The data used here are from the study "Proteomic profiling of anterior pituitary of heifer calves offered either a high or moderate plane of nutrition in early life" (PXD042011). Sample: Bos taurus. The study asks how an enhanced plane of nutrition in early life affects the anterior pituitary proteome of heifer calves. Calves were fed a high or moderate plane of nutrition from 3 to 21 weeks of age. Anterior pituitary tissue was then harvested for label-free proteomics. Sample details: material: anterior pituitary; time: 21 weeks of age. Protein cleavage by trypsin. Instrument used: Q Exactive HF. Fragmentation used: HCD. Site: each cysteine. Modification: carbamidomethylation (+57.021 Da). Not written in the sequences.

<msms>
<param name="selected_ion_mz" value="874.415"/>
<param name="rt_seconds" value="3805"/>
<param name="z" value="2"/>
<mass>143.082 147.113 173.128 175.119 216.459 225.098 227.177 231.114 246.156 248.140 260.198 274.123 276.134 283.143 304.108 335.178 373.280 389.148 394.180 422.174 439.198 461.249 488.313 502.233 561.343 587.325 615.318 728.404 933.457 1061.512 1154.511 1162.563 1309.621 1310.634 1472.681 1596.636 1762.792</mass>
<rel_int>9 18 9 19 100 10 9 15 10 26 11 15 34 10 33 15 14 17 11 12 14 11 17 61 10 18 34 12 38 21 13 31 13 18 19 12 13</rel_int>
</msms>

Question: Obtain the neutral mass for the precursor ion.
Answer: Computed: 1746.815 Da. Method: (m/z − 1.00728) × 2.

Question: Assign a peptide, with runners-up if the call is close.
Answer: QFYFTQGGNLMSQAR (firm)

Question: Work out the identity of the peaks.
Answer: 175.12 = y1; 246.16 = y2; 248.14 = a2; 276.13 = b2; 422.17 = b3-NH3; 439.20 = b3; 461.25 = y4; 933.46 = y9; 1061.51 = y10; 1162.56 = y11; 1309.62 = y12; 1310.63 = y12 isotope; 1472.68 = y13

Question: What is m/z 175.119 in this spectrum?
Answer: The peak at m/z 175.119 is y1: the last residue (R), charge 1+.

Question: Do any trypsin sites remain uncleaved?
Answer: The peptide contains none.

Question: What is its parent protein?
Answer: DCC-interacting protein 13-alpha (APPL1, A5PKI0), residues 300 to 314.